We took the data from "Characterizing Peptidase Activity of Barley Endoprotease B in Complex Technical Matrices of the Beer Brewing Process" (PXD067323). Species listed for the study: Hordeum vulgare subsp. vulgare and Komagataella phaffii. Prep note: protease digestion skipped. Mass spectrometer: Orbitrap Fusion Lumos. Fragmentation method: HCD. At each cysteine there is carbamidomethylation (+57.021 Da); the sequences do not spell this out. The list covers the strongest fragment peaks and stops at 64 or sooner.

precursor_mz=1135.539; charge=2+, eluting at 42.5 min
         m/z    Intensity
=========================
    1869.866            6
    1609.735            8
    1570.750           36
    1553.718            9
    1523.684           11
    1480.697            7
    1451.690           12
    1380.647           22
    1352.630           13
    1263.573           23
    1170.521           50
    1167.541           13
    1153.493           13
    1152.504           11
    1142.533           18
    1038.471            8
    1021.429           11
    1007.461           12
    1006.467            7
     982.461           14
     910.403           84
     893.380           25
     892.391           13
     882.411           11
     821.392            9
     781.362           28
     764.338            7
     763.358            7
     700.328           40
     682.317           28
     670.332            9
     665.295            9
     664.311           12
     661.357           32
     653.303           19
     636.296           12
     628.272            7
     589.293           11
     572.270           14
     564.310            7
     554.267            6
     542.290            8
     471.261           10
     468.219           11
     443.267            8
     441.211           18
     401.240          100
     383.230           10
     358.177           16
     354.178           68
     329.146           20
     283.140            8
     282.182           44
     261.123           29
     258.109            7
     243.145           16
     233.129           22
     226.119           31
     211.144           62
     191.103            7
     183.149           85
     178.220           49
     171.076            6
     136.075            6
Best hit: SATSPQQPGQGQGQQEPYPIAT
Reliability: 90%
Other contenders: nothing close
Elemental formula: C96H148N28O36 | Calculated monoisotopic mass: 2269.0611 Da | Bonds covered: 10 of 21 | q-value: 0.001 | From protein: D hordein (A0A8I6WKF6) | Precursor neutral mass: 2269.063 Da | Residues whose order the peaks leave open: S1-Q6, P8-Q10, G11-Q12, G13-Q14, P19-I20, A21-T22
Assignments:
mz,ion
136.075,Imm-Y
191.103,y2
282.182,int. PIA
283.140,int. QPG
329.146,b4-18
354.178,int. PQQ
358.177,int. PYP
383.230,y4-18
401.240,y4
441.211,int. SPQQ
468.219,int. PGQGQ
471.261,int. PYPI
554.267,b6-18
564.310,y5
572.270,b6
661.357,y6
682.317,b7-18
700.328,b7
982.461,b10
1167.541,b12
1352.630,b14
1480.697,b15
1553.718,y15-17
1570.750,y15
1609.735,b16
1869.866,b18